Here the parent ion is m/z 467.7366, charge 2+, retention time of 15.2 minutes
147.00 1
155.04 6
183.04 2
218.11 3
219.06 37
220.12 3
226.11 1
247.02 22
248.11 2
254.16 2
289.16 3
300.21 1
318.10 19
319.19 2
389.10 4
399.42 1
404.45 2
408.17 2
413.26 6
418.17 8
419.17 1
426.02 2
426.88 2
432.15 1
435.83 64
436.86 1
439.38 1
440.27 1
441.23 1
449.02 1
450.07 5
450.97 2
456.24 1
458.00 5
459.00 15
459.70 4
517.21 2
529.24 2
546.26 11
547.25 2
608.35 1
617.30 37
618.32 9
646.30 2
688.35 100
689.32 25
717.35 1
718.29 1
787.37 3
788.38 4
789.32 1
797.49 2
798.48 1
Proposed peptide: M[Oxidation]VAAQEAAK (secure, 99%)
PTMs: oxidation on M1
Precursor error: -0.3 ppm
Protein match: UPF0353 protein Rv1481 (Rv1481, P9WFJ7)
Location: 119-127
Species: Mycobacterium tuberculosis
Residues the ladder does not order: none
Identified fragments:
218.11,y2+
219.06,a2+
247.02,b2+
289.16,y3+
318.10,b3+
389.10,b4+
418.17,y4+
419.17,y4+ M+1
459.00,parent-H2O++
517.21,b5+
546.26,y5+
547.25,y5+ M+1
617.30,y6+
618.32,y6+ M+1
688.35,y7+
689.32,y7+ M+1
787.37,y8+
788.38,b8+
789.32,b8+ M+1

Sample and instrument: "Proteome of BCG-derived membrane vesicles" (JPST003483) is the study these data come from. Sample species: Mycobacterium tuberculosis variant bovis BCG. Recorded for this sample: strain: BCG; material: membrane vesicles; extract: SDS-PAGE in-gel tryptic digest. Peptides were produced with trypsin as the protease. The spectra were recorded on LTQ Orbitrap Velos Pro. Low-resolution MS/MS; allow 0.5 m/z on fragment masses.